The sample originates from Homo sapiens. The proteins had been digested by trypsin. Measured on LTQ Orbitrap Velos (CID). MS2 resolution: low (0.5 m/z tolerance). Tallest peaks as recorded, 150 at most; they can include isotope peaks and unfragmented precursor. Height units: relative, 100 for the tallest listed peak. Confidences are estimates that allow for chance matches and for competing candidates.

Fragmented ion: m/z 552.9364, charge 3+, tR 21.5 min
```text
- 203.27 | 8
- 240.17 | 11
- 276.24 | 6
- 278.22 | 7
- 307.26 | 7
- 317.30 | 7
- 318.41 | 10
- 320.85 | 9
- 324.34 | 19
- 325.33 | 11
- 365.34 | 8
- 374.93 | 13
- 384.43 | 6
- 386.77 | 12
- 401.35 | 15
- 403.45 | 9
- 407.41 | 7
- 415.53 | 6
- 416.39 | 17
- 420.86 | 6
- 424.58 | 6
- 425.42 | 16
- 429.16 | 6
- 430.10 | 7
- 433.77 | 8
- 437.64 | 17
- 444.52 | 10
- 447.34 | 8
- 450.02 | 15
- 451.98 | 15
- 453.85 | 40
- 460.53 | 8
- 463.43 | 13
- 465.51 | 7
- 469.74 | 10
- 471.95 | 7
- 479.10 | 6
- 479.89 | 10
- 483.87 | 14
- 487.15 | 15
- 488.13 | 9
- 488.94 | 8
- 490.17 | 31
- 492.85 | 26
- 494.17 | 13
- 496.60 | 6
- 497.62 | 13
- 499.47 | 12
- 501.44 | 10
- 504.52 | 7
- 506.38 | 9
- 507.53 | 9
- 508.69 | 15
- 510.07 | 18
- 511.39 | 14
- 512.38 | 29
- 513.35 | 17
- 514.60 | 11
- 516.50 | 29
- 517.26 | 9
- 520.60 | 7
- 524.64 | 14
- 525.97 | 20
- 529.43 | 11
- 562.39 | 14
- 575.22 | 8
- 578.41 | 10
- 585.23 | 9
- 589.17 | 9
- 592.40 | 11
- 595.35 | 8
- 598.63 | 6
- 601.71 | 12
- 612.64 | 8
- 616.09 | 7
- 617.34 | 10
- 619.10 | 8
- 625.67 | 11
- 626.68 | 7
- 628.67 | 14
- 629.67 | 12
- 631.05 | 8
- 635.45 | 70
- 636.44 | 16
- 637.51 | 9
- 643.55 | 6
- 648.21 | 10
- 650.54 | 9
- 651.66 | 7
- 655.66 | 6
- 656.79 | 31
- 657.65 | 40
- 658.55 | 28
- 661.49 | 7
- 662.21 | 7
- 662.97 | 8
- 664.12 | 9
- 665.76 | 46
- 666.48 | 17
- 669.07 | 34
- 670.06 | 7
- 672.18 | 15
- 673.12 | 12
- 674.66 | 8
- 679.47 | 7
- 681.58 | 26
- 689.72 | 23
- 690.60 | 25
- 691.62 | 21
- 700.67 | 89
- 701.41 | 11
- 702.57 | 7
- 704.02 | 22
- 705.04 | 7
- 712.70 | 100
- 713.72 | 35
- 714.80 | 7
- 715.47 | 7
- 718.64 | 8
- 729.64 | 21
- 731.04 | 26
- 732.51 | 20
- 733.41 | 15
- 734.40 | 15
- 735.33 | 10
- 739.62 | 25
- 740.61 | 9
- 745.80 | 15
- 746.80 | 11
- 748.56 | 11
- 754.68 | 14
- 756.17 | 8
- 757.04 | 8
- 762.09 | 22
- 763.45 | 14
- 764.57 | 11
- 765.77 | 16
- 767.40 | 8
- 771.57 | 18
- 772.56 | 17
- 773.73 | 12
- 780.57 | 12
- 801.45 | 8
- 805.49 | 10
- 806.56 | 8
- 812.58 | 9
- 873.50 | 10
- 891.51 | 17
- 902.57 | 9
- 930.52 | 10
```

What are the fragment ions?
y2: 278.22
y5: 578.41
y6: 635.45
y8: 805.49
y8(2+): 403.45
y9(2+): 453.85
y10(2+): 511.39
y14(2+): 700.67
b14(2+): 690.60

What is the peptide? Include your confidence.
#1 EKGSFSDTGLGDGKMK [0.99]